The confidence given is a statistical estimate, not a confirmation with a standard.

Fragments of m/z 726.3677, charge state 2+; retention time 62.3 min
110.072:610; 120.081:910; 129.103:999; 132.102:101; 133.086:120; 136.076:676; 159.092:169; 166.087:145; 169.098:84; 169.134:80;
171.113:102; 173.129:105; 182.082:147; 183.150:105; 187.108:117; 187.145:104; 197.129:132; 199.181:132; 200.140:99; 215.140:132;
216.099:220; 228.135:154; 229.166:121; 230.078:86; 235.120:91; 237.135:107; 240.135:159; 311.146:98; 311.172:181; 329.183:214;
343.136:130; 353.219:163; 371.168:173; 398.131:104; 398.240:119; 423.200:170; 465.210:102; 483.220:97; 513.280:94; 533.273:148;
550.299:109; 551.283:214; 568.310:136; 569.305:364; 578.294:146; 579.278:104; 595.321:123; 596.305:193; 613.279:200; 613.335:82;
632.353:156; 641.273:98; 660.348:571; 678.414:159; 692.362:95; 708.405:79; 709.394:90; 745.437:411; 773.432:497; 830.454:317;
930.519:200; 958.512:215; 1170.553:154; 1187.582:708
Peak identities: 120.081 = imm. F; 166.087 = y1; 237.135 = b2-NH3; 513.280 = b5; 632.353 = a6; 660.348 = b6; 745.437 = a7; 773.432 = b7; 830.454 = b8; 930.519 = a9; 958.512 = b9; 1170.553 = b11-NH3; 1187.582 = b11
Match: RPSTAFLGQNDVF, secure, 99%
Modifications: none
Molecular formula: C65H98N18O20
Theoretical neutral mass: 1450.7205 Da
Error: +0.3 ppm
Explained intensity: 34%
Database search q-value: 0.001
Neutral mass: 1450.721 Da

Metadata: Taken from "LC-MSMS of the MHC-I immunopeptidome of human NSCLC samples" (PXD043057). Material from Homo sapiens was analysed. Sample details: material: lung tumor tissue; clinical group: non-small cell lung carcinoma; extract: MHC class I immunoprecipitation (W6/32), eluted peptides. Digestion: none; peptides measured without protease treatment. The instrument in this experiment was orbitrap.